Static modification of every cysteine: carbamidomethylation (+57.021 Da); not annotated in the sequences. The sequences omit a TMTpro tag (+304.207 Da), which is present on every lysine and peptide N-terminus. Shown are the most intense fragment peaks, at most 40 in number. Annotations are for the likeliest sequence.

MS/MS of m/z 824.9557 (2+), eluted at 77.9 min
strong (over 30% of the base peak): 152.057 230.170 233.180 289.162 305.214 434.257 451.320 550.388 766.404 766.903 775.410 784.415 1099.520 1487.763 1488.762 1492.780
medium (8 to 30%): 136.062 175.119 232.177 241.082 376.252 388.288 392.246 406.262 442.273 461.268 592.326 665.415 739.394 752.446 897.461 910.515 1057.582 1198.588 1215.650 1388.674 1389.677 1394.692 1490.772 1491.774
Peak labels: [(305.21, "whole tag"), (406.26, "a1+"), (434.26, "b1+"), (451.32, "y1+"), (550.39, "y2+"), (592.33, "b3+"), (665.42, "y3+"), (739.39, "b4+"), (752.45, "y4+"), (897.46, "b6+"), (910.52, "y6+"), (1057.58, "y7+"), (1099.52, "b8+"), (1198.59, "b9+"), (1215.65, "y9+")]
Best candidate: EGTFSASDVK
ID confidence: high, 99%
PTMs: only the fixed ones
Chemical formula: C60[13C]14H119N13[15N]4O24
Explained intensity: 42%
Bonds covered: 7 of 9
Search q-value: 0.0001
Species: Mus musculus
Residues the ladder does not order: G2-T3, S5-A6

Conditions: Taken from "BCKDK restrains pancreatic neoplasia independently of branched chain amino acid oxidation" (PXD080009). The sample was obtained from Mus musculus. Sample details: material: pancreas tissue; extract: phosphopeptide enrichment (Fe-NTA). The protein sample was treated with trypsin for digestion. Acquired on Orbitrap Fusion Lumos with HCD.